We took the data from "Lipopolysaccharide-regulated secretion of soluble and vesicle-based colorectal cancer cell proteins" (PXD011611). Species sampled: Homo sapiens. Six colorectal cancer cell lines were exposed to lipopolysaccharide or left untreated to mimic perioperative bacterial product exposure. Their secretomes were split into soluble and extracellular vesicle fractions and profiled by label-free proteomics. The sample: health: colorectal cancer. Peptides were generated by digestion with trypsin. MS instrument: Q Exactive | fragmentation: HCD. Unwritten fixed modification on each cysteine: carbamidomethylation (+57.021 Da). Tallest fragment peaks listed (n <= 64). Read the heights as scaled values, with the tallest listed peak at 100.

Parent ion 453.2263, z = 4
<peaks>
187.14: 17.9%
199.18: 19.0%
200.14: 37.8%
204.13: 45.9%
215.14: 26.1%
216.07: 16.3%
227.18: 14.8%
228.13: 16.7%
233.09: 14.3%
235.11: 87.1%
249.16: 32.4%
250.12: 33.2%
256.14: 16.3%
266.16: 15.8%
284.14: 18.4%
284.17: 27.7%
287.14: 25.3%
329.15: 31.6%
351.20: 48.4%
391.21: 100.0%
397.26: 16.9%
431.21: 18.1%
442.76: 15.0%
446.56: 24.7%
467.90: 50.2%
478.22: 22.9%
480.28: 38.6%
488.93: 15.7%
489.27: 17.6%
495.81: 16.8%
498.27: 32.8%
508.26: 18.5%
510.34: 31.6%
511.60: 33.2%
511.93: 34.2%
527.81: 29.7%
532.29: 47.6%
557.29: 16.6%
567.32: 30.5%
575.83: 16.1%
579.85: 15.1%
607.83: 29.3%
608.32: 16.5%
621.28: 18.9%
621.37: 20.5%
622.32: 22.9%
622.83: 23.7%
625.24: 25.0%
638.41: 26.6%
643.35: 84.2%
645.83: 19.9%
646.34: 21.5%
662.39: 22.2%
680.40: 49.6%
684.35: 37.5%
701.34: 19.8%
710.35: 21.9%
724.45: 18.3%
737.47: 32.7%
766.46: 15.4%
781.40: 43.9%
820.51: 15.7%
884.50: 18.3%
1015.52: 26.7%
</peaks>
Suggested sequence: NYIEM[+15.9949]KPHPWFFGK
Reliability: high, 99%
Modifications: oxidation on M5
Molecular formula: C88H120N20O20S
Theoretical neutral mass: 1808.8708 Da
Error: +2.9 ppm
Bonds covered: 9 of 13
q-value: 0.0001
Source protein: Growth factor receptor-bound protein 2 (GRB2, P62993)
Residues: 51-64
Organism: Homo sapiens
Measured neutral mass: 1808.876 Da
Order not shown by the fragments: N1-Y2, M5-K6, P7-H8, G13-K14
Identified fragments: y2 +GK = 204.13 | y3 +F = 351.20 | y4 +F = 498.27 | y5 +W = 684.35 | y6 +P = 781.40 | y6 2+ = 391.21 | y8 +PH = 1015.52 | y8 2+ = 508.26 | y10 2+ +M[+15.9949]K = 645.83 | y11 2+ +E = 710.35 | y12 3+ +I = 511.60 | y11-H2O 2+ = 701.34 | a2 = 250.12 | internal PWF = 431.21 | y12 3+ isotope = 511.93